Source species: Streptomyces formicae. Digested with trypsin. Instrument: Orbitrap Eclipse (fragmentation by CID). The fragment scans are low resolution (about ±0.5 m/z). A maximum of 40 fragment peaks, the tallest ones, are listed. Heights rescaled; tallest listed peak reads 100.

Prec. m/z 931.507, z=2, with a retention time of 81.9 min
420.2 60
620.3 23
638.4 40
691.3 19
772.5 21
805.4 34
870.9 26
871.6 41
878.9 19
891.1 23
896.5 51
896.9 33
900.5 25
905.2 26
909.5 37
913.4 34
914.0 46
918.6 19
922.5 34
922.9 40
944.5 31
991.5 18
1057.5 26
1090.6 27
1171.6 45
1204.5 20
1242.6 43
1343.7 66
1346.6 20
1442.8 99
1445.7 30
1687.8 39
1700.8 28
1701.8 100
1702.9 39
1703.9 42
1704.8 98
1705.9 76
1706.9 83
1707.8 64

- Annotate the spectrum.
  m/z 420.2: b1
m/z 620.3: b3
m/z 691.3: b4
m/z 772.5: y7
m/z 805.4: b5
m/z 871.6: y8
m/z 922.9: precursor-18^2
m/z 991.5: b6
m/z 1057.5: y9
m/z 1090.6: b7
m/z 1171.6: y10
m/z 1204.5: b8
m/z 1242.6: y11
m/z 1343.7: y12
m/z 1346.6: b10
m/z 1442.8: y13
m/z 1445.7: b11
m/z 1687.8: b13

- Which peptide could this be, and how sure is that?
  [+304.2071]-DVTANWVNAAVLER
Confidence: 99%

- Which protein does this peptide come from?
  ATP-dependent DNA helicase rep (KY5_3645, A0A291QB10), residues 46 to 59.